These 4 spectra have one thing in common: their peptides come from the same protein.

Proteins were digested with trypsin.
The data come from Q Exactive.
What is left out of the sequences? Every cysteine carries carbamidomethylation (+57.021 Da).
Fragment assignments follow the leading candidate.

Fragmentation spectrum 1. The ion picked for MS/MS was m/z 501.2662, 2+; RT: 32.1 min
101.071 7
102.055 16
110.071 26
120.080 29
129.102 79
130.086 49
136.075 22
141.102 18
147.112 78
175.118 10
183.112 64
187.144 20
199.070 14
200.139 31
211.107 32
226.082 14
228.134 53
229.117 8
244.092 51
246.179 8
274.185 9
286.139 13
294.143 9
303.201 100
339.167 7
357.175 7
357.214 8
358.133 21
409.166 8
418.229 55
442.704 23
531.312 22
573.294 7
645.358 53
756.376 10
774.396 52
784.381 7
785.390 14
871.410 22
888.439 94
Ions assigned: y1 at 147.11, y2 at 246.18, y3 at 303.20, y4 at 418.23, y5 at 531.31, y6 at 645.36, y7 at 774.40, y8 at 888.44, b2 at 228.13, b3 at 357.18, y1-H2O at 129.10, y1-NH3 at 130.09, y8-NH3 at 871.41, b2-NH3 at 211.11, b3-H2O at 339.17, a2 at 200.14, int(NE-H2O) at 226.08, int(ID) at 229.12, int(NE) at 244.09, int(IDG) at 286.14, int(NEN) at 358.13, Imm-E at 102.06
Best candidate: INENIDGVK
Match confidence: confident

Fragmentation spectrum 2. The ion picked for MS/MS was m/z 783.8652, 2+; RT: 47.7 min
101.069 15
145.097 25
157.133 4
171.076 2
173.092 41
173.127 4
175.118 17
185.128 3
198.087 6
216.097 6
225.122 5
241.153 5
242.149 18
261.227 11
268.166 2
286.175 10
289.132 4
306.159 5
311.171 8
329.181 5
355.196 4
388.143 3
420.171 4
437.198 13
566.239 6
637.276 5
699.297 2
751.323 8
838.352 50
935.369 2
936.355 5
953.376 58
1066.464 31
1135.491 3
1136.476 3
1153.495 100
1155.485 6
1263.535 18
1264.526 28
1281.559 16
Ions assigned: y1 at 175.12, y2 at 306.16, y3 at 437.20, y4 at 566.24, y5 at 637.28, y6 at 751.32, y7 at 838.35, y8 at 953.38, y9 at 1066.46, y10 at 1153.50, y11 at 1281.56, b2 at 173.09, b3 at 286.18, y2-NH3 at 289.13, y3-NH3 at 420.17, y8-H2O at 935.37, y8-NH3 at 936.36, y10-H2O at 1135.49, y10-NH3 at 1136.48, y11-H2O at 1263.54, y11-NH3 at 1264.53, b3-H2O at 268.17, a2 at 145.10, int(AI-CO) at 157.13, int(AI) at 185.13, int(QS-H2O) at 198.09, int(QS) at 216.10, int(IQ) at 242.15, int(IQS-H2O) at 311.17, int(IQS) at 329.18, int(DSNA) at 388.14, Imm-Q at 101.07
Best candidate: TAIQSIDSNAEMMR
Match confidence: confident

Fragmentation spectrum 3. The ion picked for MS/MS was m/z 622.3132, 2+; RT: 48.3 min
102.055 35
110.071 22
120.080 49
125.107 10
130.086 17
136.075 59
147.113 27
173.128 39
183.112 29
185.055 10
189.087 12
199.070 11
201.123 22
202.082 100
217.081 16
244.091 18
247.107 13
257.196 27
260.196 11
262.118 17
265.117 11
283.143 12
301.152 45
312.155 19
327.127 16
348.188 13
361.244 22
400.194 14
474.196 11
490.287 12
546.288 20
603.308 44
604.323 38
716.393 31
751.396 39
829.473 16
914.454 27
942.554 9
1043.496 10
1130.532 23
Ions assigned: y1 at 147.11, y2 at 260.20, y3 at 361.24, y4 at 490.29, y5 at 604.32, y6 at 751.40, y7 at 914.45, y8 at 1043.50, y9 at 1130.53, b2 at 201.12, y1-NH3 at 130.09, b2-H2O at 183.11, b3-H2O at 312.16, a2 at 173.13, int(SE-CO) at 189.09, int(SE-H2O) at 199.07, int(SE) at 217.08, int(NE) at 244.09, int(FN) at 262.12, Imm-E at 102.06, Imm-F at 120.08, Imm-Y at 136.08
Best candidate: LSEYFNETIK
Match confidence: confident
Likely co-fragmented peptide: SNVLLIGPTGSGK/2 at m/z 621.86, with b2 at 202.08, b3 at 301.15, y4 at 348.19, y6 at 546.29, y7 at 603.31, y8 at 716.39, y9 at 829.47, y10 at 942.55

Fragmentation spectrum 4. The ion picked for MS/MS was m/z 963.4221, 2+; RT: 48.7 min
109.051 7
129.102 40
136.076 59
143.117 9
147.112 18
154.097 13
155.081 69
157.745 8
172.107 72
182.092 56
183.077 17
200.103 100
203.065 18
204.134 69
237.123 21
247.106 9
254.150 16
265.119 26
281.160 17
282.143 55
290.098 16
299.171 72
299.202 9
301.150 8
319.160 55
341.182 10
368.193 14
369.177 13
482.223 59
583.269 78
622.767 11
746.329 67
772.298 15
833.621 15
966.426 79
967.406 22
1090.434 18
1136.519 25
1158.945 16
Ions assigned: y1 at 147.11, y2 at 204.13, y3 at 319.16, y4 at 482.22, y5 at 583.27, y6 at 746.33, y8 at 966.43, y10 at 1136.52, b2 at 200.10, b3 at 299.17, y1-H2O at 129.10, y3-H2O at 301.15, b2-H2O at 182.09, b2-NH3 at 183.08, b3-H2O at 281.16, b3-NH3 at 282.14, b4-H2O at 368.19, b4-NH3 at 369.18, b8-H2O at 772.30, a2 at 172.11, int(SD) at 203.07, int(YT-CO) at 237.12, int(YT-H2O) at 247.11, int(YT) at 265.12, int(SDS) at 290.10, Imm-Y at 136.08
Best candidate: QAVSDSSDGIGYYTYDGK
Match confidence: confident

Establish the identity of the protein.
Methyl-accepting chemotaxis protein (HMPREF9195_00082, A0AA87NUZ2, Treponema medium).

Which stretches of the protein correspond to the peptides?
QAVSDSSDGIGYYTYDGK (239-256), LSEYFNETIK (350-359), TAIQSIDSNAEMMR (363-376), INENIDGVK (396-404).

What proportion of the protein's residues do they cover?
7%, that is 51 of 699 residues.